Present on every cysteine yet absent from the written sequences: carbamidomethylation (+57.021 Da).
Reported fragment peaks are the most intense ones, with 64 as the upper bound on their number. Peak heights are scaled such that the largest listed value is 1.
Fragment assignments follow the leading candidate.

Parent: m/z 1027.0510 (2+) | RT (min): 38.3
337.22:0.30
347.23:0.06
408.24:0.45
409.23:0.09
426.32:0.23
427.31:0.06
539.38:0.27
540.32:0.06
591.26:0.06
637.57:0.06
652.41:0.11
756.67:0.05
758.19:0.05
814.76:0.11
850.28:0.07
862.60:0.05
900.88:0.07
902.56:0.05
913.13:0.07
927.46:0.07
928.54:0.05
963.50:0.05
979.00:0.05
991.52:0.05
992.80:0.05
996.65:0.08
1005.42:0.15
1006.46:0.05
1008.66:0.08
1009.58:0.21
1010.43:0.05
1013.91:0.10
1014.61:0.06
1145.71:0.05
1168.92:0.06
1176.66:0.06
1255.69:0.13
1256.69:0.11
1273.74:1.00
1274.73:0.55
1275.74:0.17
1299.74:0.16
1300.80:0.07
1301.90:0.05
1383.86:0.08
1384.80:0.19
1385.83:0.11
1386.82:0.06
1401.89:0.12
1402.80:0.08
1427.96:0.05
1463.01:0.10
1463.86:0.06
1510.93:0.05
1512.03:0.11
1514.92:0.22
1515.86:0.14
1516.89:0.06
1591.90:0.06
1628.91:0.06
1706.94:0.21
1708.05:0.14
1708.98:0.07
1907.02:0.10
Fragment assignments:
y3 +SIK 347.23
y5 +ED 591.26
y7 +RD 862.60
y11 1176.66
y12 +P 1273.74
y12(2+) 637.57
y13 +Q 1401.89
y14 +I 1514.92
y14(2+) 758.19
y15(2+) +I 814.76
y16(2+) +A 850.28
b5 426.32
b6 +I 539.38
b7 +I 652.41
b11 991.52
b15 1463.01
b16 +E 1591.90
b17 +D 1706.94
b19 +SI 1907.02
y12-18 1255.69
y13-18 1383.86
y13-17 1384.80
b4-18 337.22
b5-18 408.24
b5-18 isotope 409.23
b5 isotope 427.31
b6 isotope 540.32
y12 isotope 1274.73
y13-17 isotope 1385.83
y13 isotope 1402.80
b15 isotope 1463.86
y14 isotope 1515.86
b17 isotope 1708.05
Likeliest peptide: [+26.0157]-AGVTAIIQPGGSIRDEDSIK
Confidence: 90%
Calculated mass: 2052.0851 Da | Precursor mass error: +1.1 ppm | Bond coverage: 12 of 19 | Neutral mass: 2052.087 Da | Stretches of unproven order: A1-T4, S12-I13, R14-D15, S18-I19

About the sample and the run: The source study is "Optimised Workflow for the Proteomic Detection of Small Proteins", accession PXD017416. The sample was obtained from Bacillus subtilis subsp. subtilis str. 168. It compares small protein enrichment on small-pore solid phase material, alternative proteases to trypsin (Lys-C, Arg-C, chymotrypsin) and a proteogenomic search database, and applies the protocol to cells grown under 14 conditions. Sample details: strain: 168 trp+; material: cells (intracellular proteins); extract: Lys-C digest; method: LTQ Orbitrap Elite, CID. enzyme=trypsin. For these spectra the fragmentation method was CID. Expect fragment mass errors of up to 0.5 m/z.